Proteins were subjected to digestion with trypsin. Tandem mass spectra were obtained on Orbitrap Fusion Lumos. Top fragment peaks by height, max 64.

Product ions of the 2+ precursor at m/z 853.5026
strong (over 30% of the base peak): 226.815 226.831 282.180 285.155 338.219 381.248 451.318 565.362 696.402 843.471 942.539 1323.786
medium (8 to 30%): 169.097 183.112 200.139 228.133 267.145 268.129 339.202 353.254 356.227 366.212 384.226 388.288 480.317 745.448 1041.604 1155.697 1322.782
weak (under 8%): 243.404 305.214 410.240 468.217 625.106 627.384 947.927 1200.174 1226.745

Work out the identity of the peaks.
169.10 → int. PA
200.14 → a2
228.13 → b2
267.15 → b3-H2O
268.13 → b3-NH3
282.18 → int. PAL
285.16 → b3
305.21 → tag ion
356.23 → a4
366.21 → b4-H2O
381.25 → int. VPAL
384.23 → b4
451.32 → y1
480.32 → int. PALVV
565.36 → y2
627.38 → int. PALVVF
696.40 → y3
843.47 → y4
942.54 → y5
1041.60 → y6
1322.78 → y9

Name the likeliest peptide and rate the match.
QVGVPALVVFMNK[TMTpro]
Est. probability: 99%
Other possibilities: n/a

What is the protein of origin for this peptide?
Elongation factor Tu (tuf, Q6MJ00), residues 125 to 137.

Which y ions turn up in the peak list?
y1, y2, y3, y4, y5, y6 and y9.

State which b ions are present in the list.
b2, b3 and b4.

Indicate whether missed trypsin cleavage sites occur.
The peptide contains none.